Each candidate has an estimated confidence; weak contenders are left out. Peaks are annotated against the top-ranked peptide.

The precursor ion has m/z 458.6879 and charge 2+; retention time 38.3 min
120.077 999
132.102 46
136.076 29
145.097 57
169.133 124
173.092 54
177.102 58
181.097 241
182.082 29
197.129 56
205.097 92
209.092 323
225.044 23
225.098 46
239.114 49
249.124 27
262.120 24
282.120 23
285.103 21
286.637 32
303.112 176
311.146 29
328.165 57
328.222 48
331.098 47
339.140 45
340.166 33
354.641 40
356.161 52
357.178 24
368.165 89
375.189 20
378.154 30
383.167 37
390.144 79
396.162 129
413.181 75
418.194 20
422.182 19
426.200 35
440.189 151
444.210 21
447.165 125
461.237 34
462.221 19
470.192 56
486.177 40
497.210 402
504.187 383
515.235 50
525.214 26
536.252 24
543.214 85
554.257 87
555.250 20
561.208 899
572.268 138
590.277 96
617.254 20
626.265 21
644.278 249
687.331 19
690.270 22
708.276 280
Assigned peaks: 561.21 y6; 497.21 y6-CH4SO; 504.19 y5; 209.09 b2; 708.28 y7; 644.28 y7-CH4SO; 181.10 a2; 303.11 y2; 440.19 y5-CH4SO; 447.17 y4; 205.10 internal-FG; 390.14 y3; 413.18 b4; 177.10 internal-FG-CO; 328.17 a3; 356.16 b3; 239.11 y2-CH4SO; 225.10 internal-SH; 339.14 internal-GGSH; 486.18 y5-H2O; 354.64 y7²⁺; 383.17 y4-CH4SO; 262.12 internal-FGG; 282.12 internal-GSH; 690.27 y7-H2O; 285.10 y2-H2O
Shortlist: {"[Gln->pyro-Glu]-QPFGGGSHM[Oxidation]": 0.99}
PTMs: cyclisation to pyroglutamate on the N-terminus and oxidation on M9
Chemical formula: C39H53N11O13S
Calculated mass: 915.3545 Da
Error: +7.4 ppm
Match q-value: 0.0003
Observed mass: 915.361 Da
Order not shown by the fragments: Q1-P2, H8-M9
Likely co-fragmented peptide: TATTSQPVL, 2+, precursor 459.25. Ions: 132.10 y1; 173.09 b2; 328.22 y3; 375.19 b4; 462.22 b5; 590.28 b6; 687.33 b7

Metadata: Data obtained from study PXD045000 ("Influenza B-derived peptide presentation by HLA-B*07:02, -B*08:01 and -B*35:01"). Sample organism: Homo sapiens. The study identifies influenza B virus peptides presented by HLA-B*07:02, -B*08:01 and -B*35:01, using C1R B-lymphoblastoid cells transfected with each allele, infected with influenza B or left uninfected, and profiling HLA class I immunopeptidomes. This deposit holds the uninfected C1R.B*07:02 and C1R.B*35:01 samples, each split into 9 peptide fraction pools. Experimental condition: strain: C1R.B*35:01; material: B-lymphoblastoid cells; genotype: transfected with HLA-B*35:01; treatment: uninfected; extract: HLA class I peptides immunopurified with W6/32 antibody; fraction: pool 1. The experiment did not involve protease digestion of the sample. Acquisition was done on Q Exactive.